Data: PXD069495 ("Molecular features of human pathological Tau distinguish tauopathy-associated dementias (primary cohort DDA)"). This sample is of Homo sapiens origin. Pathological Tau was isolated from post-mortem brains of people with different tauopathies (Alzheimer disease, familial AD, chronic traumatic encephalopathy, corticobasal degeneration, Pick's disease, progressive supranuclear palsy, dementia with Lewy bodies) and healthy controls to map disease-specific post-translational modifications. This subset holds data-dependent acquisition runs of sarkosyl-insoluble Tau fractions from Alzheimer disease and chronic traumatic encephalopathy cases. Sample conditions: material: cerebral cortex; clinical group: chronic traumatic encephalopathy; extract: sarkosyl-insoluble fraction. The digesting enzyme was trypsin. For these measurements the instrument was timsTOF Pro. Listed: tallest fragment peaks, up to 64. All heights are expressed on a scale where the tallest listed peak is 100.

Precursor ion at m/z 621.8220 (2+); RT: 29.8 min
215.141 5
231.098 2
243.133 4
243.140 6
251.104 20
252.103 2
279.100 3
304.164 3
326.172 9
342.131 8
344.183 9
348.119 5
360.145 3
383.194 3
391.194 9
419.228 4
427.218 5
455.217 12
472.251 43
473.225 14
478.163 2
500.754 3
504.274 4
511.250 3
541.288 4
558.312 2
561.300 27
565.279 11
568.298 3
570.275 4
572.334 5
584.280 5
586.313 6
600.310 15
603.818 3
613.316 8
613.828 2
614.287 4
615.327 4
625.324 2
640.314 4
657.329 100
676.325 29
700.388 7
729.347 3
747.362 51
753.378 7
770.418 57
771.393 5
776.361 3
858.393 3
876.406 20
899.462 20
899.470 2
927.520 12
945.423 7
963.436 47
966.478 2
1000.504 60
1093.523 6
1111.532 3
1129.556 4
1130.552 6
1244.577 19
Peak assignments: y6 = 657.329; y9 = 1000.504; y7 = 770.418; y4 = 472.251; y8 = 899.462; y5 = 600.310; b4 = 473.225; b4-H2O = 455.217; y10++ = 565.279; b3-H2O = 326.172; b3 = 344.183; precursor-NH3++ = 613.316; b7-H2O = 753.378; b5 = 586.313; b7 = 771.393; a2 = 215.141; b2 = 243.133; y6-NH3 = 640.314; y10 = 1129.556; y10-H2O = 1111.532; b5-H2O = 568.298; y2 = 304.164; y9++ = 500.754; ET internal = 231.098; a5 = 558.312; b6-H2O = 625.324
Sequences that fit:
1) LETELGQPAER, probability 99%
Modifications: none; Theoretical neutral mass: 1241.6252 Da; Error: +3.4 ppm; Explained intensity: 54%; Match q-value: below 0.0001; Source protein: Myotubularin-related protein 5 (SBF1, O95248); Location: 1661-1671; Species: Homo sapiens; Neutral mass: 1241.629 Da; Stretches of unproven order: P8-A9, E10-R11